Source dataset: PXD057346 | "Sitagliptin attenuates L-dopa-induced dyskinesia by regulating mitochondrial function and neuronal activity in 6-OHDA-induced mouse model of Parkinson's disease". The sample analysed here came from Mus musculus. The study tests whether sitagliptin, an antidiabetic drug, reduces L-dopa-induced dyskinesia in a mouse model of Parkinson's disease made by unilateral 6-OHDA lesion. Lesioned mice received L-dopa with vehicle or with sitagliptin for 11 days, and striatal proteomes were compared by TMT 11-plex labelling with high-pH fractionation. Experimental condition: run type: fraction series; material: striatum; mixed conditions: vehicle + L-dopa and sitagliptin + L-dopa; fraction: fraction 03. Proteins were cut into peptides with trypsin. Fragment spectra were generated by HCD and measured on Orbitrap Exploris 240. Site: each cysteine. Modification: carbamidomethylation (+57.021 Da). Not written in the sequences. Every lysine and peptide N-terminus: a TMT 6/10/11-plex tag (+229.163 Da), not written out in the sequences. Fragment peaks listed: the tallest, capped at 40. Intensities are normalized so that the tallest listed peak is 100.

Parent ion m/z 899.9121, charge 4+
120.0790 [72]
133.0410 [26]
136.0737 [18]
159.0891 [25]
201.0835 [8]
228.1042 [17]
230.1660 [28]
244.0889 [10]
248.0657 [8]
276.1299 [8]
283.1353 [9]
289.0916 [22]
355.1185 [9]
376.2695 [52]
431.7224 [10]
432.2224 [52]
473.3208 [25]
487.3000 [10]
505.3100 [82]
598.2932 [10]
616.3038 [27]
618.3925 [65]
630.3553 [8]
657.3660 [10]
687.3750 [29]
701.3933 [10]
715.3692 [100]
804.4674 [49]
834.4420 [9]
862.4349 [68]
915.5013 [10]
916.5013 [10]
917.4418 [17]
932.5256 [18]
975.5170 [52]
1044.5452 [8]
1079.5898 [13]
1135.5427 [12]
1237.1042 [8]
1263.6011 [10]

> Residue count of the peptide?
25 residues in total.

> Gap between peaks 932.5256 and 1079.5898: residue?
The spacing of 147.0642 matches phenylalanine (F), whose residue mass is 147.0684.

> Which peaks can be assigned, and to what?
y1 376.2695
y2 505.3100
y3 618.3925
y4 804.4674
y5 932.5256
y6 1079.5898
b2 432.2224
b4 616.3038
b5 715.3692
b6 862.4349
b7 975.5170
b8 1135.5427
b9 1263.6011
y2-H2O 487.3000
y5-NH3 915.5013
b4-H2O 598.2932
a5 687.3750
a6 834.4420
int AE 201.0835
int DQ 244.0889
int CS 248.0657
int QF 276.1299
int CQ 289.0916
F immonium 120.0790
C(cam) immonium 133.0410
Y immonium 136.0737
W immonium 159.0891
tag ion 230.1660
y5-NH3 M+1 916.5013

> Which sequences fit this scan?
SDPSVFLCQCSCYIAEDQQFQWLEK
How sure: near certain, 99%

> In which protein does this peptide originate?
Proteasome assembly chaperone 1 (Psmg1, Q9JK23), residues 129 to 153.